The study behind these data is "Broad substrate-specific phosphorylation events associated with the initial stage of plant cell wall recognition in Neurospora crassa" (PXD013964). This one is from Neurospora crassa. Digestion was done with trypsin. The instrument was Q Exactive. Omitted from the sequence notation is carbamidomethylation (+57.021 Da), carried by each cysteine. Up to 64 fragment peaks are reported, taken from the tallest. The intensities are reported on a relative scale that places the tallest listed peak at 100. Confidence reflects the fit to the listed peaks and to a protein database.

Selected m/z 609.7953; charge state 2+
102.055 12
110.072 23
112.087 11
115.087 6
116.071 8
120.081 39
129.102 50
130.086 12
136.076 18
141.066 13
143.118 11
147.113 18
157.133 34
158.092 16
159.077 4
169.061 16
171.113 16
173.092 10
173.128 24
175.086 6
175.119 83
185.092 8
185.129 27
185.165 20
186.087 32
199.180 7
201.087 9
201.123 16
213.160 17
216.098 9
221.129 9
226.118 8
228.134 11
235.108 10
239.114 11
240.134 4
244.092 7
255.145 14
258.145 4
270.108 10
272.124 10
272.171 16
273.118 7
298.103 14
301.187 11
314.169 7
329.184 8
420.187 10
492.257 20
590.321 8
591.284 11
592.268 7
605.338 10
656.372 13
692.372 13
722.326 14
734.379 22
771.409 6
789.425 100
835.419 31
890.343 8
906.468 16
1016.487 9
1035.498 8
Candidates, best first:
1) ANEDPSLGYPR - 90%
Modifications: none
Chemical formula: C52H79N15O19
Monoisotopic mass: 1217.5677 Da
Precursor error: +6.9 ppm
Intensity explained: 37%
Bonds covered: 7 of 10
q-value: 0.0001
Species: Neurospora crassa
Precursor neutral mass: 1217.576 Da
Order not fixed by the main ion series: A1-N2, E3-D4, G8-Y9
Peak assignments:
102.055  immonium E
112.087  immonium R-NH3
136.076  immonium Y
158.092  a2
169.061  b2-NH3
175.119  y1
186.087  b2
240.134  int. SLG-H2O
255.145  y2-NH3
258.145  int. SLG
272.171  y2
298.103  b3-NH3
492.257  y4
605.338  y5
692.372  y6
771.409  y7-H2O
789.425  y7